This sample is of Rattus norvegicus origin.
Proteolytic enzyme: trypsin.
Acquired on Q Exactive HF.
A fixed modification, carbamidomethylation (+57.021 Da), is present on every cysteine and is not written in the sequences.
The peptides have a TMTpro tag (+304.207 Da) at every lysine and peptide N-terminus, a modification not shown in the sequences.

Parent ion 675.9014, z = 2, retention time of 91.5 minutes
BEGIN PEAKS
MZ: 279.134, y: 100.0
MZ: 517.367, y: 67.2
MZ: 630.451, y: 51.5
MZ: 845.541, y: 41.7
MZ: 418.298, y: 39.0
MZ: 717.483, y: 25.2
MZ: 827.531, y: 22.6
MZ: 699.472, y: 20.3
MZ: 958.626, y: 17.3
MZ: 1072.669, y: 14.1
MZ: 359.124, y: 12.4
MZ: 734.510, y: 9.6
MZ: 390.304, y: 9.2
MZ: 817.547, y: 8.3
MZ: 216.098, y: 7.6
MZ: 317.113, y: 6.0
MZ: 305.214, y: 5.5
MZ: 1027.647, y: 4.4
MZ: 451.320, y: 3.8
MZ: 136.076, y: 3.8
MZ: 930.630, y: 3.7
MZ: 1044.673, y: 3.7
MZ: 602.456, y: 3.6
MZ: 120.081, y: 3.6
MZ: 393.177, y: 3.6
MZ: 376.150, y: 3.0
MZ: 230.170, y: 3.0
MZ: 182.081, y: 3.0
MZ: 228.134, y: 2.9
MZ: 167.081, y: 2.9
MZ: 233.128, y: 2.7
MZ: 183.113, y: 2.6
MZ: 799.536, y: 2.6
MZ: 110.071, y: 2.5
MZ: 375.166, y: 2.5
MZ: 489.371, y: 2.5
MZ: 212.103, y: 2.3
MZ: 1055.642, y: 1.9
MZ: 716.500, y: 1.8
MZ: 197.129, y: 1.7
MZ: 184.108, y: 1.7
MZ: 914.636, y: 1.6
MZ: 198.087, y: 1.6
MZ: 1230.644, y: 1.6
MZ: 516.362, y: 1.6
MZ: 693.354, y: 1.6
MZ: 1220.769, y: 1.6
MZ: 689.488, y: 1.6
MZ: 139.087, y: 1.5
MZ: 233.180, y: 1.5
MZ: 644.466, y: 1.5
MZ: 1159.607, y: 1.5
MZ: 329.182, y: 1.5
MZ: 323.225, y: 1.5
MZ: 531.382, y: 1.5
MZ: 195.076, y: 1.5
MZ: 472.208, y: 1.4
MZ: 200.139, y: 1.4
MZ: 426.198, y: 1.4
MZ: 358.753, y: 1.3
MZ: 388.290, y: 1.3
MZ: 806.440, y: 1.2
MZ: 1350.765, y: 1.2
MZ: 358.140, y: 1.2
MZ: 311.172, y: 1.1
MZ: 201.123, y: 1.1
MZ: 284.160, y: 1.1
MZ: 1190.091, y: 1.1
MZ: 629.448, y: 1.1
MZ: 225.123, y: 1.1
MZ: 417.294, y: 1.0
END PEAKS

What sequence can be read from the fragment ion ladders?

The precursor's neutral mass is 1349.788 Da, given m/z 675.9014 and charge 2+.

From the C-terminus, the y series, with water plus one proton (19.018) as its origin:
y1 182.081: +163.063 = Y
y2 279.134: +97.053 = P
y3 393.177: +114.043 = N
Last y ion to MH+: 957.62 = unidentified residues

For the b series, read from the N-terminus and start from a proton (1.007):
b1 418.298: +417.291 = L/I with the terminal +304.21
b2 517.367: +99.069 = V
b3 630.451: +113.084 = L/I
b4 717.483: +87.032 = S
b5 845.541: +128.058 = Q
b6 958.626: +113.085 = L/I
b7 1072.669: +114.043 = N
Delta (MH+ - H2O - last b): 260.12 = possibly L/I + M(+15.99), or P + Y

Answer: the peptide is IVISQLNPY, with calculated mass 1349.788 Da. Telling L from I takes more than these masses.

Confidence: secure, 99%
Fragment ions: 136.076 imm. Y | 182.081 y1+ | 183.113 IS-H2O internal | 184.108 NP-CO internal | 198.087 SQ-H2O internal | 200.139 LN-CO internal | 201.123 IS internal | 212.103 NP internal | 216.098 SQ internal | 228.134 LN internal | 279.134 y2+ | 305.214 intact tag | 311.172 ISQ-H2O internal | 329.182 ISQ internal | 375.166 y3-H2O+ | 376.150 y3-NH3+ | 390.304 a1+ | 393.177 y3+ | 418.298 b1+ | 489.371 a2+ | 517.367 b2+ | 602.456 a3+ | 630.451 b3+ | 689.488 a4+ | 699.472 b4-H2O+ | 717.483 b4+ | 817.547 a5+ | 827.531 b5-H2O+ | 845.541 b5+ | 930.630 a6+ | 958.626 b6+ | 1044.673 a7+ | 1055.642 b7-NH3+ | 1072.669 b7+